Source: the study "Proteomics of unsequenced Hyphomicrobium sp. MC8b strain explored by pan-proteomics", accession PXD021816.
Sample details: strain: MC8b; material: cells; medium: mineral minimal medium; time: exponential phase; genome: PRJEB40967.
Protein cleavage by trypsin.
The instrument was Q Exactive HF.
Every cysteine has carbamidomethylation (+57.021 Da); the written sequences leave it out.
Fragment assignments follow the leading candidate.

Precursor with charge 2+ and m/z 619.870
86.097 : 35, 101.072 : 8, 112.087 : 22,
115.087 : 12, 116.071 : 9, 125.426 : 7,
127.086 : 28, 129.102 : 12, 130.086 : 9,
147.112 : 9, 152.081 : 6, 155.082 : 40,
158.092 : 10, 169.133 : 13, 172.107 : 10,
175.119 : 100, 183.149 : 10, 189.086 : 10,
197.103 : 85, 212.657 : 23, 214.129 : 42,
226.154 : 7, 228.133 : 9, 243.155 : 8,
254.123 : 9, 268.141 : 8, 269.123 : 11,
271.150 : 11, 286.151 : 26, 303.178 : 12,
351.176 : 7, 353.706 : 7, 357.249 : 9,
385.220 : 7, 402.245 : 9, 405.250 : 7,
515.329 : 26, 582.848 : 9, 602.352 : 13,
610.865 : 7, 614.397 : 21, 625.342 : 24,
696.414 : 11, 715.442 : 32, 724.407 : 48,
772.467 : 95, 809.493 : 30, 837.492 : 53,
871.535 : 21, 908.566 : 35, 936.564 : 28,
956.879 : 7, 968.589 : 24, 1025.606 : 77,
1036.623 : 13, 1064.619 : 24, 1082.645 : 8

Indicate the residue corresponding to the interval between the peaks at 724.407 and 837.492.
Taking the difference yields 113.085, in agreement with leucine or isoleucine (L/I), residue mass 113.084.

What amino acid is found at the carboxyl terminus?
That is arginine (R).

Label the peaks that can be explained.
  175.119 y1 +R
  303.178 y2 +Q
  402.245 y3 +V
  515.329 y4 +L
  614.397 y5 +V
  715.442 y6 +T
  772.467 y7 +G
  871.535 y8 +V
  968.589 y9 +P
  1025.606 y10 +G
  214.129 b2 +GR
  271.150 b3 +G
  625.342 b7
  724.407 b8 +V
  837.492 b9 +L
  936.564 b10 +V
  1064.619 b11 +Q
  158.092 y1-17
  286.151 y2-17
  385.220 y3-17
  582.848 y11-17^2+
  197.103 b2-17
  254.123 b3-17
  351.176 b4-17
  353.706 b8-18^2+
  243.155 a3
  696.414 a8
  809.493 a9
  908.566 a10
  1036.623 a11
  610.865 p-18^2+
  127.086 internal GP-28
  155.082 internal GP
  228.133 internal VQ
  86.097 L/I immonium
  101.072 Q immonium
  112.087 R-17 immonium

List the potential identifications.
GRGPVGTVLVQR (prob. 99%)

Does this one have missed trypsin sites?
Yes, 1; the enzyme did not cut after R2.

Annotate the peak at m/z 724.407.
mz=724.407; ion=b8; description=the first 8 residues (GRGPVGTV), charge 1+

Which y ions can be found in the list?
y1, y2, y3, y4, y5, y6, y7, y8, y9 and y10.

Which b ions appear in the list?
b2, b3, b7, b8, b9, b10 and b11.